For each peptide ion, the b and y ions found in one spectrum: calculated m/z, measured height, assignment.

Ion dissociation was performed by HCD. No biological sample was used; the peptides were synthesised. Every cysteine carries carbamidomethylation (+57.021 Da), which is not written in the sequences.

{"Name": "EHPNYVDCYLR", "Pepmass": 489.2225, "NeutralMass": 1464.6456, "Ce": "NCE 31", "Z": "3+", "peak_list": [[726.324, 999, "y5"], [641.268, 636, "b5"], [611.297, 398, "y4"], [175.119, 296, "y1"], [288.203, 234, "y2"], [451.266, 224, "y3"], [478.204, 222, "b4"], [267.109, 204, "b2"], [825.392, 50, "y6"], [306.152, 38, "y4++"], [740.336, 24, "b6"]]}

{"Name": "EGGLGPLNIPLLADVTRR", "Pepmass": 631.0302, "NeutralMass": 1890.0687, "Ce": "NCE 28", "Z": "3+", "peak_list": [[767.957, 999, "y14++"], [739.446, 748, "y13++"], [634.378, 232, "y11++"], [520.814, 149, "y9++"], [244.093, 95, "b3"], [690.920, 86, "y12++"], [577.356, 78, "y10++"], [824.499, 63, "y15++"], [853.010, 44, "y16++"], [531.336, 27, "y4"], [357.177, 25, "b4"], [414.198, 19, "b5"], [881.520, 18, "y17++"], [175.119, 17, "y1"], [187.071, 12, "b2"], [1040.621, 12, "y9"], [266.172, 7, "y4++"], [717.400, 4, "y6"], [415.746, 3, "y7++"], [624.335, 2, "b7"], [646.363, 2, "y5"], [738.378, 1, "b8"]]}

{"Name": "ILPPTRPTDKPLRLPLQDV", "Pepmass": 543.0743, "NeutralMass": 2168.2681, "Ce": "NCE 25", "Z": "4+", "peak_list": [[648.374, 999, "y17+++"], [227.175, 120, "b2"], [233.113, 64, "y2"], [616.023, 38, "y16+++"], [686.069, 27, "y18+++"], [118.086, 24, "y1"], [923.531, 16, "y16++"], [525.819, 10, "y9++"], [361.172, 7, "y3"], [589.866, 7, "y10++"], [1050.631, 6, "y9"], [684.737, 4, "b18+++"], [684.393, 3, "y6"], [647.380, 3, "y11++"], [1178.726, 2, "y10"], [743.449, 2, "b13++"], [646.395, 2, "b17+++"], [583.672, 1, "y15+++"], [324.228, 1, "b3"], [496.282, 1, "b9++"]]}

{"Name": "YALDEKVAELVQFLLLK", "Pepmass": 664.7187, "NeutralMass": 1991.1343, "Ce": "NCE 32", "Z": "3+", "peak_list": [[235.108, 999, "b2"], [761.492, 712, "y6"], [860.560, 436, "y7"], [633.433, 432, "y5"], [1173.724, 352, "y10"], [879.524, 349, "y15++"], [260.197, 313, "y2"], [373.281, 298, "y3"], [1019.504, 277, "b9"], [147.113, 228, "y1"], [486.365, 206, "y4"], [1132.589, 204, "b10"], [973.644, 196, "y8"], [915.043, 195, "y16++"], [1272.793, 190, "y11"], [1102.687, 166, "y9"], [765.469, 135, "y13++"], [822.982, 130, "y14++"], [700.947, 112, "y12++"], [819.425, 94, "b7"], [890.462, 76, "b8"], [348.192, 64, "b3"], [720.356, 61, "b6"], [463.219, 59, "b4"], [566.798, 59, "b10++"], [592.261, 59, "b5"], [510.256, 57, "b9++"], [1231.657, 45, "b11"], [680.361, 44, "b12++"], [430.784, 38, "y7++"], [616.332, 25, "b11++"], [753.896, 24, "b13++"], [381.250, 22, "y6++"], [487.326, 19, "y8++"], [1400.888, 17, "y12"], [1359.715, 11, "b12"], [445.735, 8, "b8++"], [1506.784, 6, "b13"]]}